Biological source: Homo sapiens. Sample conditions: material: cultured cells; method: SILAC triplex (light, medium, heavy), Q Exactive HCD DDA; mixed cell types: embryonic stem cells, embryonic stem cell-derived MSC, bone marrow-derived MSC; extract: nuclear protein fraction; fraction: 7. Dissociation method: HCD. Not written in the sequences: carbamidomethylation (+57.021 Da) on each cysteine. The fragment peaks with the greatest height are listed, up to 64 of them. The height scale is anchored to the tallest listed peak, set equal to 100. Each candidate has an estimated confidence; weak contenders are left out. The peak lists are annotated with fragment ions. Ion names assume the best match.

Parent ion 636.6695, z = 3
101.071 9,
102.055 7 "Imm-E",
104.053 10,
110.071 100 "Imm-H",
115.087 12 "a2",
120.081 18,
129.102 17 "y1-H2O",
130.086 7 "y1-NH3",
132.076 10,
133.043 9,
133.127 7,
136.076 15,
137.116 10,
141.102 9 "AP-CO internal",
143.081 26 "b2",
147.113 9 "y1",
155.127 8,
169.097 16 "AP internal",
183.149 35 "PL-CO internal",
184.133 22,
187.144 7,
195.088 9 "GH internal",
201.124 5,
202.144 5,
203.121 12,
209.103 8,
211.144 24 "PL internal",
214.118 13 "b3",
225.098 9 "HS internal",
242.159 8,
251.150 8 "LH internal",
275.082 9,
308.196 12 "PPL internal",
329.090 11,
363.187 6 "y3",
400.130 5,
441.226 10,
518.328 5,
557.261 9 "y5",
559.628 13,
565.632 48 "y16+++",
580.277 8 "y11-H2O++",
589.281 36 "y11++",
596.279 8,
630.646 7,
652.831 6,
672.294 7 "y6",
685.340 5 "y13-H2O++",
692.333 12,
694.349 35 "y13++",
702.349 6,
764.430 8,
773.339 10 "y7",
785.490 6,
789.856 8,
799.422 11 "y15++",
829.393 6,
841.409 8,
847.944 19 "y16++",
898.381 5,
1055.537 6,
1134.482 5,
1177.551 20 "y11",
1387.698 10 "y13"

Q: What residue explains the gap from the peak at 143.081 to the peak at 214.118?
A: The interval measures 71.037 and matches alanine (A), residue mass 71.037.

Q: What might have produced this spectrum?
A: AAAPPLPLPGLHTDGHSEK, 99%